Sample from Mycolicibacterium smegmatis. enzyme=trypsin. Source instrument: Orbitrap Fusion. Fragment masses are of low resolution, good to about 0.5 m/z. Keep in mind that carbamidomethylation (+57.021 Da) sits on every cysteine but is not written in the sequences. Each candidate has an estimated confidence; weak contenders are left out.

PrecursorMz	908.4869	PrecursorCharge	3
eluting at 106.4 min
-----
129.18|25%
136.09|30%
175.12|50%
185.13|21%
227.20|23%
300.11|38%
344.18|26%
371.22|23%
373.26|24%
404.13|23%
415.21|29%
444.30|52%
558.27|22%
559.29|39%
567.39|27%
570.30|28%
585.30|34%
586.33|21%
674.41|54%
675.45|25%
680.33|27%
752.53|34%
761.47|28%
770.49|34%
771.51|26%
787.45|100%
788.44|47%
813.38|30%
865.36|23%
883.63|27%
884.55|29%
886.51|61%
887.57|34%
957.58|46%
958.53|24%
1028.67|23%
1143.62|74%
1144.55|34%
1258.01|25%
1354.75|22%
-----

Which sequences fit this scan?
LSGAQLTVLPSDDGLIDAAVLDDAVVR
Assignment confidence: very strong, 99%
Other contenders: none found

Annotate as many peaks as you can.
175.12 y1
373.26 y3
444.30 y4
559.29 y5
570.30 b6
674.41 y6
675.45 y6 isotope
752.53 b8-H2O
770.49 b8
787.45 y7
788.44 y7 isotope
883.63 b9
886.51 y8
887.57 y8 isotope
957.58 y9
958.53 y9 isotope
1028.67 y10
1143.62 y11
1144.55 y11 isotope
1354.75 b14

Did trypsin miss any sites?
There are none.

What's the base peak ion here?
Ion y7 is the peak at m/z 787.45: the last 7 residues (LDDAVVR), charge 1+.